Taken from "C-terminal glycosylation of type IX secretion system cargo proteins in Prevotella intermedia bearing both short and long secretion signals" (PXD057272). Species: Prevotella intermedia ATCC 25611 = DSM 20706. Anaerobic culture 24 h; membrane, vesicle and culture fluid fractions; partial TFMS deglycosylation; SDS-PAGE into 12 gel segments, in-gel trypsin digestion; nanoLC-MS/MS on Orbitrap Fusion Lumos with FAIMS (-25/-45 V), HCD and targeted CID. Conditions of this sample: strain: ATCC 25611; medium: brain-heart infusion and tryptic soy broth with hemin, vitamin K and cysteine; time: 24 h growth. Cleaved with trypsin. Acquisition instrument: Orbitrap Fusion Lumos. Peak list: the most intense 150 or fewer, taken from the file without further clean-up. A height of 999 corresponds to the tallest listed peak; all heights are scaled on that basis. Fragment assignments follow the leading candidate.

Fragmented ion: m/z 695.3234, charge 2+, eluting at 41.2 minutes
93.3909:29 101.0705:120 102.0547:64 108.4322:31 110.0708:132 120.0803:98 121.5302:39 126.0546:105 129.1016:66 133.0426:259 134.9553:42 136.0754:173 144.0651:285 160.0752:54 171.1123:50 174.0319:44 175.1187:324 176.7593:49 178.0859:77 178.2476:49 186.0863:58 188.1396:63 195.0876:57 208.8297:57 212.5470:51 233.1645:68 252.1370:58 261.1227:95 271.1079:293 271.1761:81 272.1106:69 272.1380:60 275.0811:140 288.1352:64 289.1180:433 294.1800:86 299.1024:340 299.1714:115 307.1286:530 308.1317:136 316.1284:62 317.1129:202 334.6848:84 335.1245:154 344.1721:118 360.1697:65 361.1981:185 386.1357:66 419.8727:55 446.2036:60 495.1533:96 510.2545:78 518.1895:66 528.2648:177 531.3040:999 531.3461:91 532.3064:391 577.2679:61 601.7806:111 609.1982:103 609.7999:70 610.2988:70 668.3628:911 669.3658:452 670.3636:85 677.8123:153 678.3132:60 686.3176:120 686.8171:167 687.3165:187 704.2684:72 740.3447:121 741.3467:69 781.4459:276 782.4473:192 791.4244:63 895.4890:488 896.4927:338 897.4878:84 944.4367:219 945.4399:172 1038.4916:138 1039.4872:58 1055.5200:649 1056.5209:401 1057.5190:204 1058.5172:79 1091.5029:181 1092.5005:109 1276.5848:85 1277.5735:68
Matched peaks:
y1	175.12
y2	361.20
y4	531.30
y5	668.36
y5 2+	334.68
y6	781.45
y7	895.49
y8	1055.52
y8 2+	528.26
y9 2+	609.80
b2	335.12
b3	495.15
b4	609.20
y2-NH3	344.17
y8-NH3	1038.49
b2-H2O	317.11
b5-H2O	704.27
a1	144.07
a2	307.13
p-H2O 2+	686.32
internal GL	171.11
internal HG	195.09
internal C(+57.02)N	275.08
Imm-E	102.05
Imm-H	110.07
Imm-C(cam)	133.04
Imm-Y	136.08
a2 iso1	308.13
y4 iso1	532.31
y9 2+ iso1	610.30
y5 iso1	669.37
y5 iso2	670.36
p-H2O 2+ iso1	686.82
p-H2O 2+ iso2	687.32
y6 iso1	782.45
y7 iso1	896.49
y8-NH3 iso1	1039.49
y8 iso1	1056.52
y8 iso2	1057.52
y8 iso3	1058.52
First choice: (+42.01)-EYC(+57.02)NLHGLWR 85%
Modified residues: acetylation on the N-terminus and carbamidomethylation on C3
Formula: C62H88N18O17S
Error: +1.9 ppm
Backbone bonds with an ion: 8 of 9
Measured neutral mass: 1388.632 Da